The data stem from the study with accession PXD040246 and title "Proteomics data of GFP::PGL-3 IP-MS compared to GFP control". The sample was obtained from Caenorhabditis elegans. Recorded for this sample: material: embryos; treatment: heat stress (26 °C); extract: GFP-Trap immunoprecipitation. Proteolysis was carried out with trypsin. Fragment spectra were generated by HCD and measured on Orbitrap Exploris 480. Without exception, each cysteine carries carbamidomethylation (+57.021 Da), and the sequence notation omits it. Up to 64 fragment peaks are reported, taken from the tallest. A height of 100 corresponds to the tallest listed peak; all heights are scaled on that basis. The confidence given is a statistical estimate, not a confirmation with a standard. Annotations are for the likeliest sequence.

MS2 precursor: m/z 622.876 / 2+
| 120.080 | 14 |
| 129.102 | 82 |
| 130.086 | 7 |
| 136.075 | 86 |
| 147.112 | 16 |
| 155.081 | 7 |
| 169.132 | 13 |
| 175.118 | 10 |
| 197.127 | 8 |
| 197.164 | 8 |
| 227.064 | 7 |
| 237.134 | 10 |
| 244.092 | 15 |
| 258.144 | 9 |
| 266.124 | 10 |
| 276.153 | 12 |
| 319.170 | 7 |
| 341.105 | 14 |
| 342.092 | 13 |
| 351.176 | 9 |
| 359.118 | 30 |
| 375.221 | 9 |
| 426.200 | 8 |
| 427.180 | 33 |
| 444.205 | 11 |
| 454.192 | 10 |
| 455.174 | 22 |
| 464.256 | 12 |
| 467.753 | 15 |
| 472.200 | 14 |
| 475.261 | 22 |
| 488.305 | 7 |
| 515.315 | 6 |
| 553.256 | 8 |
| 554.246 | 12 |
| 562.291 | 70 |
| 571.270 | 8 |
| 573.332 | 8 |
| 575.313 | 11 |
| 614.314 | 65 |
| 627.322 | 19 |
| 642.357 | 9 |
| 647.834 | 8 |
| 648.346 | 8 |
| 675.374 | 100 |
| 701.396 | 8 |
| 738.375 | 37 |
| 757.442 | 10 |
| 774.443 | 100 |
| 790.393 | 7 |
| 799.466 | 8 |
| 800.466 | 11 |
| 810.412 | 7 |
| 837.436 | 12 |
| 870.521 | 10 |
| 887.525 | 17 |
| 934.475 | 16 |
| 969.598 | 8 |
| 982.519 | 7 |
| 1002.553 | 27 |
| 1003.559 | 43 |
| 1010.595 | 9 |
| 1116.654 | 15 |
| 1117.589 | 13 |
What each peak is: [(147.112, "y1"), (276.153, "y2"), (375.221, "y3"), (488.305, "y4"), (1003.559, "y9"), (1116.654, "y10"), (757.442, "b7"), (870.521, "b8"), (969.598, "b9"), (129.102, "y1-18"), (130.086, "y1-17"), (258.144, "y2-18")]
Peptide matches:
#1 KLSTDVIIVEK (0.90)
Intensity explained: 18% | Taxon: Caenorhabditis elegans | Precursor neutral mass: 1243.737 Da | Order not shown by the fragments: S3-I7